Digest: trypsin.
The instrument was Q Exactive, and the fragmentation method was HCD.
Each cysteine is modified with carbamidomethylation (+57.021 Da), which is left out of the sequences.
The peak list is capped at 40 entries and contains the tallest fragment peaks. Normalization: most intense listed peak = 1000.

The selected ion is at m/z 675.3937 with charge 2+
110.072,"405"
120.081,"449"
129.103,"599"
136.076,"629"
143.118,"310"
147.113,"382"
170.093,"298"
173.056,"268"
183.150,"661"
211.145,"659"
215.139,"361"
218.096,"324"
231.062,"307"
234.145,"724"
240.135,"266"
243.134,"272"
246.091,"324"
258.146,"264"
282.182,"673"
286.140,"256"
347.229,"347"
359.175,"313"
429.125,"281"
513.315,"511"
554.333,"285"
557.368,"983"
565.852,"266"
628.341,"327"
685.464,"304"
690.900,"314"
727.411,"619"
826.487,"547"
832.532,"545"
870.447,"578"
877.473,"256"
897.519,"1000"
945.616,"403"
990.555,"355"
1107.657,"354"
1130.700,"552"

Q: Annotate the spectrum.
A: [(513.315, "y4"), (628.341, "y5"), (727.411, "y6"), (826.487, "y7"), (897.519, "y8"), (1107.657, "y10"), (554.333, "y10 2+"), (243.134, "b2"), (215.139, "a2"), (282.182, "internal-PLA")]

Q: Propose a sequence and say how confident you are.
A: LEPLAVVDLRPQ (0.99)

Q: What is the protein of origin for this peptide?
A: Tubulin-specific chaperone cofactor E-like protein (TBCEL, E1C0G0, Gallus gallus), residues 330 to 341.

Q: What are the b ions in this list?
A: b2.

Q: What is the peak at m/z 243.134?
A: The peak at m/z 243.134 is b2: the first 2 residues (LE), charge 1+.